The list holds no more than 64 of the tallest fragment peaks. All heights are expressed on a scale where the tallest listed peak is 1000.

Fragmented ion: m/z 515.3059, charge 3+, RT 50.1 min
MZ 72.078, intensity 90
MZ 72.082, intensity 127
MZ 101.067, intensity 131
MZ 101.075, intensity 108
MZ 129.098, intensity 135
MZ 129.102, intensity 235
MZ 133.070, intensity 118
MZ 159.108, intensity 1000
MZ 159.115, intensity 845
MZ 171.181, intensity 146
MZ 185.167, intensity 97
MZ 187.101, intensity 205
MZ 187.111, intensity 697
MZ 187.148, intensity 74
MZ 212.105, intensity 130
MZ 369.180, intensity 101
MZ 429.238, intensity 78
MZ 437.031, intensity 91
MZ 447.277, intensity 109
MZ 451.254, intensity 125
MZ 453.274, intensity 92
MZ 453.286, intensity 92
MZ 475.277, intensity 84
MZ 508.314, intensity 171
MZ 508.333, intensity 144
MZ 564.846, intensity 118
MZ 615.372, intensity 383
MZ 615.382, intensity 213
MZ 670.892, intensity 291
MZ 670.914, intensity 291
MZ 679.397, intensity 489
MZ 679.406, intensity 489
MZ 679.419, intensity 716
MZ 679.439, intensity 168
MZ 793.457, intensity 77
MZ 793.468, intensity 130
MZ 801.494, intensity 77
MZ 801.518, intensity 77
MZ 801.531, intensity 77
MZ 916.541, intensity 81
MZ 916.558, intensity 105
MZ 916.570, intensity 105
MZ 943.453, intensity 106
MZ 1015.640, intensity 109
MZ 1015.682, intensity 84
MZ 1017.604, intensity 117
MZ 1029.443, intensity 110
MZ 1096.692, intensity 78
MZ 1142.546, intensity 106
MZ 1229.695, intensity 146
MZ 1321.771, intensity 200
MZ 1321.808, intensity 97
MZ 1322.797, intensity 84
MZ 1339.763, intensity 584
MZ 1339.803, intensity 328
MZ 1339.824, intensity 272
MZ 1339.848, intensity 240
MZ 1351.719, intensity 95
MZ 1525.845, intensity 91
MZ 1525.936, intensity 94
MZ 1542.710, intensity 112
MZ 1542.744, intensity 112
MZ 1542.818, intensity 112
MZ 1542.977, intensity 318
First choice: SVQTLVDGDKLKIK
Match confidence: 0.90
Mods: none; Molecular formula: C68H122N18O22; Monoisotopic mass: 1542.8981 Da; Precursor error: -1.4 ppm; Share of listed intensity explained: 31%; Cleavages seen: 6 of 13; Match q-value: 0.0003; Species: Streptomyces globisporus; Measured neutral mass: 1542.896 Da; Order not fixed by the main ion series: S1-V2, G8-K14
Assignments: 72.082 [imm(V)], 129.102 [y1-H2O+], 159.115 [a2+], 187.111 [b2+], 453.274 [y12+++], 508.314 [y9++], 564.846 [y10++], 615.372 [y11++], 670.892 [y12-NH3++], 679.406 [y12++], 801.518 [y7+], 916.541 [y8+], 1339.803 [y12-H2O+]

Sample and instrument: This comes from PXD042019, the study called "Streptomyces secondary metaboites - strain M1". The sample is from Streptomyces globisporus. Sample details: strain: M1 (rhizosphere isolate); material: mycelium (intracellular proteins); time: 3 days; extract: tryptic/Lys-C peptides of TCA-precipitated protein. Proteolysis was carried out with trypsin. Instrument used: TripleTOF 5600.